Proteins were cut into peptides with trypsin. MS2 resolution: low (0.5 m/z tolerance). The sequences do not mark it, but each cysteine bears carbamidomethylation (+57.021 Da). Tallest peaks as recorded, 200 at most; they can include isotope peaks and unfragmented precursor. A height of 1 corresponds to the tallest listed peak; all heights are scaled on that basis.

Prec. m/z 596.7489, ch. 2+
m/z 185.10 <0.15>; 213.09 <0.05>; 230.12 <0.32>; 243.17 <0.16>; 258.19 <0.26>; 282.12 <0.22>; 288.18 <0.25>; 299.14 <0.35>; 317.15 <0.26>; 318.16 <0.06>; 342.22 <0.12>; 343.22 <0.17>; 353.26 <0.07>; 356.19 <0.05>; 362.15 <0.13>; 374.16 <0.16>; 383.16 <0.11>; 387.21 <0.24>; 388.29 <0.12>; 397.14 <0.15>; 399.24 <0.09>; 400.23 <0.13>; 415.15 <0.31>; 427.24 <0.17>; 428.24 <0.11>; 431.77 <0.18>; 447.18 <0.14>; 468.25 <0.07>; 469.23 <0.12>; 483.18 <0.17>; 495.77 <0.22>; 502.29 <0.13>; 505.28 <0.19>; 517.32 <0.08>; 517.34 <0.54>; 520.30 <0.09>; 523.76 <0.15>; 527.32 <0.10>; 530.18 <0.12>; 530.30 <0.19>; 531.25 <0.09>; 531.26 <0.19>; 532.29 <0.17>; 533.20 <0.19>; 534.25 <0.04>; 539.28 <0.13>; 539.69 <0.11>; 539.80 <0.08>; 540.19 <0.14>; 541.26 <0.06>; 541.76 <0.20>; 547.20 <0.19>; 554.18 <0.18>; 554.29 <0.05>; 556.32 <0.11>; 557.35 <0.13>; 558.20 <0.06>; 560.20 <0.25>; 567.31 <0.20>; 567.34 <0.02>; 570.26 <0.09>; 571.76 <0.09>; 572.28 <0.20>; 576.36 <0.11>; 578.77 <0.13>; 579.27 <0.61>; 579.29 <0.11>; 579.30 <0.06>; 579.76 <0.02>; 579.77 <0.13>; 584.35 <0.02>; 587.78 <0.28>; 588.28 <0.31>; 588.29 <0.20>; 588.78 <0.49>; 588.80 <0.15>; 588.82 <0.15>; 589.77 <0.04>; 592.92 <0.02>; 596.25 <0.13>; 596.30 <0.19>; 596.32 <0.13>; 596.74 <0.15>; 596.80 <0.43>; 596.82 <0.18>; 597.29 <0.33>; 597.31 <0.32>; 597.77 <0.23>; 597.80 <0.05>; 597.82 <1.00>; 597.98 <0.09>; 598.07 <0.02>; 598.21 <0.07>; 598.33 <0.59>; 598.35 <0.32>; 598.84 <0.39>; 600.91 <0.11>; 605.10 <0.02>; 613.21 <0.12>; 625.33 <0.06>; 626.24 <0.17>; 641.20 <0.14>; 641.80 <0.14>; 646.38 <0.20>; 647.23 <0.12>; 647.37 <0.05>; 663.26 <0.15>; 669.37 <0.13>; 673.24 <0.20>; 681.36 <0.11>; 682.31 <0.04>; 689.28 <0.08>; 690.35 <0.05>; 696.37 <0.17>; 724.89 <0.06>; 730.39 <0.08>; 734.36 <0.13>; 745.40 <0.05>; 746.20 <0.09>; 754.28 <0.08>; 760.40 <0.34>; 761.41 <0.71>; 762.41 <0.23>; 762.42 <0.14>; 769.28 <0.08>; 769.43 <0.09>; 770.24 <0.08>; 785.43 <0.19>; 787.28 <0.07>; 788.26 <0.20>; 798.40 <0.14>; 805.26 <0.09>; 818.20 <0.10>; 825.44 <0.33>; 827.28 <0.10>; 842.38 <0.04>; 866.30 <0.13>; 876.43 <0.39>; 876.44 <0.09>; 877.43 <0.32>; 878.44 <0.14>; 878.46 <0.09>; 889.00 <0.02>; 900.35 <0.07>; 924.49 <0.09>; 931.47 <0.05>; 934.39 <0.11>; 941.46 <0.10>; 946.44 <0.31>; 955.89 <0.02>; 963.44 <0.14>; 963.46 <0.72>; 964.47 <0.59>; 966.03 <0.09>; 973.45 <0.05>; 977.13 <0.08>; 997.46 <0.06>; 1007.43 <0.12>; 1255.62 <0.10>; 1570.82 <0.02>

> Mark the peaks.
y3 +LQK 388.29, y4 +E 517.34, y5 +E 646.38, y6 +D 761.41, y7 +D 876.43, y8 +S 963.46, y9 2+ +N 539.28, b2 +DN 230.12, b3 +S 317.15, b5 +DD 547.20, b7 +EE 805.26, y2-NH3 258.19, b2-NH3 213.09, b3-H2O 299.14, b4-NH3 415.15, b5-NH3 530.18, b7-H2O 787.28, b7-NH3 788.26, b8-H2O 900.35, parent-H2O 2+ 587.78, y6 M+1 762.41

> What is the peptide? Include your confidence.
DNSDDEELQK - 0.99